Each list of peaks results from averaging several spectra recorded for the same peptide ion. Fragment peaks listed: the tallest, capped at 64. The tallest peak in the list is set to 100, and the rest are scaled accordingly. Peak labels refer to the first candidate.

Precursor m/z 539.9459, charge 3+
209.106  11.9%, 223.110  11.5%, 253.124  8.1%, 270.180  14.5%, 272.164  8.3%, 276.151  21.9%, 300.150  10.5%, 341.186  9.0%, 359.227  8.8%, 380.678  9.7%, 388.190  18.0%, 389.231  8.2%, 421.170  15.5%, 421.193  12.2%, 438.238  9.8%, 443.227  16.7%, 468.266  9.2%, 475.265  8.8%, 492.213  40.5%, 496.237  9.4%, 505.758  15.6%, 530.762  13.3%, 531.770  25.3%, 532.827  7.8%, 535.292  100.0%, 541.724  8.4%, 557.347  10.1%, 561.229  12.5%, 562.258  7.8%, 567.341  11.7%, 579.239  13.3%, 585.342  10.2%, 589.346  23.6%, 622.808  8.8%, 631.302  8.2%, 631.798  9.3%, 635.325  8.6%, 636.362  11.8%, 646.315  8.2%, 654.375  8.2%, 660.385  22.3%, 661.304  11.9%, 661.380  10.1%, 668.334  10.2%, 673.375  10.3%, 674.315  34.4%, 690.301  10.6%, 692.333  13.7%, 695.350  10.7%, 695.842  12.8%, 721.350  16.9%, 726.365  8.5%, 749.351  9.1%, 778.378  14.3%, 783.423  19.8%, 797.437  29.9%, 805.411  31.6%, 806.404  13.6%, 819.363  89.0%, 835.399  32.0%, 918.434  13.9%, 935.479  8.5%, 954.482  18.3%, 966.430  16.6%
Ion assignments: 341.186 [y3]; 438.238 [y4]; 535.292 [y5]; 721.350 [y7]; 778.378 [y8]; 835.399 [y9]; 631.302 [y13 2+]; 695.350 [y14 2+]; 567.341 [b5]; 654.375 [b6]; 783.423 [b7]; 954.482 [b10]; 646.315 [y6-H2O]; 380.678 [y8-H2O 2+]; 636.362 [b6-H2O]; 631.798 [y13 2+ M+1]; 695.842 [y14 2+ M+1]
Best match: N(+0.98)LKPISEGGGEPPHGK 99%
Chemical formula: C70H112N20O24
Share of listed intensity explained: 29%
Residues the ladder does not order: N1-L2, P4-I5, H14-K16

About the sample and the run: Sample from Zea mays. Note that fragmentation was by CID.